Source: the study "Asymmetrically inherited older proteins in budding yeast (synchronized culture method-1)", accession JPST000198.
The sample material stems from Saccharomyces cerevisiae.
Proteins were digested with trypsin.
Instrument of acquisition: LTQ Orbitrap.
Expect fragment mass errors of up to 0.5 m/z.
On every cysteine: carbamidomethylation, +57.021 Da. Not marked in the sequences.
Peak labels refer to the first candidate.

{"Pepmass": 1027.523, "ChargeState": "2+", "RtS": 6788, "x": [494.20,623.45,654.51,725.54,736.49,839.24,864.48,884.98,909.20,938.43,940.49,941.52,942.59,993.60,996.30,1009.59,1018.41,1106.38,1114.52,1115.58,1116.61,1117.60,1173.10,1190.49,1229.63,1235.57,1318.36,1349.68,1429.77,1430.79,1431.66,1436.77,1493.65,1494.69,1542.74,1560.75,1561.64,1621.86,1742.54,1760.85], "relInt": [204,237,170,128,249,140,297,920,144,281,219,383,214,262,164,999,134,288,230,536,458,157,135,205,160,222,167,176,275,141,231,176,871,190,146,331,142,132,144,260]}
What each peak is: 494.20 = y4, 623.45 = y5 +E, 736.49 = y6 +I, 864.48 = y7 +Q, 993.60 = y8 +E, 1106.38 = y9 +L, 1235.57 = y10 +E, 1349.68 = y11 +N, 1436.77 = y12 +S, 1493.65 = y13 +G, 1621.86 = y14 +Q, 884.98 = y15^2 +F, 941.52 = y16^2 +I, 1190.49 = b11, 1318.36 = b12 +Q, 1431.66 = b13 +I, 1560.75 = b14 +E, 1760.85 = b16 +SI, 1542.74 = b14-H2O, 1018.41 = precursor-H2O^2, 1494.69 = y13 iso1, 1561.64 = b14 iso1
Putative IDs: {"TAIFQGSNELEQIESIFK": "99%"}
Modified residues: none; Elemental formula: C92H144N22O31; Calculated mass: 2053.0368 Da; Bond coverage: 14 of 17; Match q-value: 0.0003